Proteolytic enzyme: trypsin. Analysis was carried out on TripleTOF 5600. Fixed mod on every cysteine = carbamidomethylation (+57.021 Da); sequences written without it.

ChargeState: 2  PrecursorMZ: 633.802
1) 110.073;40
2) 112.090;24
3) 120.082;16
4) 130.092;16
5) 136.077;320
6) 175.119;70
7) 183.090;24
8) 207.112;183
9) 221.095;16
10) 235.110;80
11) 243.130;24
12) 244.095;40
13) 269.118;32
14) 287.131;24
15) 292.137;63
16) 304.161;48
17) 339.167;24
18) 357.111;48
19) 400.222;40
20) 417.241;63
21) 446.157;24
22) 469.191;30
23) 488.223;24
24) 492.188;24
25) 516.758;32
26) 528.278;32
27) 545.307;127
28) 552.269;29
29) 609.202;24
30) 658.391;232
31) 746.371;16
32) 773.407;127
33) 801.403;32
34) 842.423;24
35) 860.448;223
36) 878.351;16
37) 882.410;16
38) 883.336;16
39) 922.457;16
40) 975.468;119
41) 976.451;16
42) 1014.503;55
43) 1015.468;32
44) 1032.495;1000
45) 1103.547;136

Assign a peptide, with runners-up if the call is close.
1. YAGDSDLQLER 0.99

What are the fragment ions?
immonium Y = 136.077, y1+ = 175.119, a2+ = 207.112, b2+ = 235.110, int AGD = 244.095, y2-NH3+ = 287.131, y2+ = 304.161, y3-NH3+ = 400.222, y3+ = 417.241, y9++ = 516.758, y4-NH3+ = 528.278, y4+ = 545.307, y10++ = 552.269, y5+ = 658.391, y6+ = 773.407, y7-H2O+ = 842.423, y7+ = 860.448, y8+ = 975.468, y9-H2O+ = 1014.503, y9-NH3+ = 1015.468, y9+ = 1032.495, y10+ = 1103.547

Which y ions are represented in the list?
y1, y2, y3, y4, y5, y6, y7, y8, y9 and y10.

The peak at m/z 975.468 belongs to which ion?
The peak at m/z 975.468 is the ion y8+, which here means the last 8 residues (DSDLQLER), charge 1+.

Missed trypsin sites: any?
Missed cleavages: none.

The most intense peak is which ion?
m/z 1032.495: y9+, the last 9 residues (GDSDLQLER), charge 1+.